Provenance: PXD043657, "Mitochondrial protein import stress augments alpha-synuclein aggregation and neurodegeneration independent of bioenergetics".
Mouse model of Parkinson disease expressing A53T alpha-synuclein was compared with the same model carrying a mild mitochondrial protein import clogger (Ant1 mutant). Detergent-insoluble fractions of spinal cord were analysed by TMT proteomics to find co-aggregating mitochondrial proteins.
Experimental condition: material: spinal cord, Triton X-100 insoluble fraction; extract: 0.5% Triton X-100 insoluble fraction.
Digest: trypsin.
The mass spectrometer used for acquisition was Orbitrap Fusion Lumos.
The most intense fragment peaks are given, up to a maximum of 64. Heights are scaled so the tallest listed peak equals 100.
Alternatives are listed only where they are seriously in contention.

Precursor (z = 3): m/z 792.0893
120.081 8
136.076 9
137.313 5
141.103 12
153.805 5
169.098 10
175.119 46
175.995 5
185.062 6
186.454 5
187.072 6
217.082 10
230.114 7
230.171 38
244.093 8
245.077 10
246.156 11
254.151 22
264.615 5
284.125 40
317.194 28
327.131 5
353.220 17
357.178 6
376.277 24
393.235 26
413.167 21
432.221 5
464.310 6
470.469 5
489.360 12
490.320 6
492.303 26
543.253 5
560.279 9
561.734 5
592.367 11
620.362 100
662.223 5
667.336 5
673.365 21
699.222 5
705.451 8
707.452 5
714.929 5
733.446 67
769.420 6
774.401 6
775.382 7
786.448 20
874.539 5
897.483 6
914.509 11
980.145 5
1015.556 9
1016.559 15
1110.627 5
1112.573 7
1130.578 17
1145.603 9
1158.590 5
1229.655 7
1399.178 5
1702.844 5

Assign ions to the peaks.
620.362  b3
733.446  b4
175.119  y1
284.125  internal-PAD
230.171  tag ion
317.194  y3
393.235  b1
492.303  b2
673.365  y6
413.167  internal-PADE
786.448  y7
1130.578  y10
1016.559  b7
141.103  internal-PA-CO
914.509  y8
246.156  y2
592.367  a3
169.098  internal-PA
217.082  internal-DT
245.077  internal-DE
1015.556  y9
1145.603  b8
136.076  immonium Y
560.279  y5
244.093  internal-QD
705.451  a4
230.114  internal-TQ
1229.655  y11
1112.573  y10-H2O
897.483  y8-NH3
464.310  a2
769.420  y7-NH3
357.178  internal-LQD
187.072  internal-AD
432.221  y4
543.253  y5-NH3

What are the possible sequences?
[+229.1629]-YVQLPADEVDTQLLQDAAR
Assignment confidence: high
Close rivals: none

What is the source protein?
U6 snRNA-associated Sm-like protein LSm2 (Lsm2, O35900), residues 69 to 87.

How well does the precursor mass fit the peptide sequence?
The m/z calculates to 792.0866, so the error is +3.4 ppm.

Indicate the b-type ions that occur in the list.
b1, b2, b3, b4, b7 and b8.

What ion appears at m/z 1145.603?
Peak at m/z 1145.603, assigned b8: the first 8 residues (YVQLPADE), charge 1+.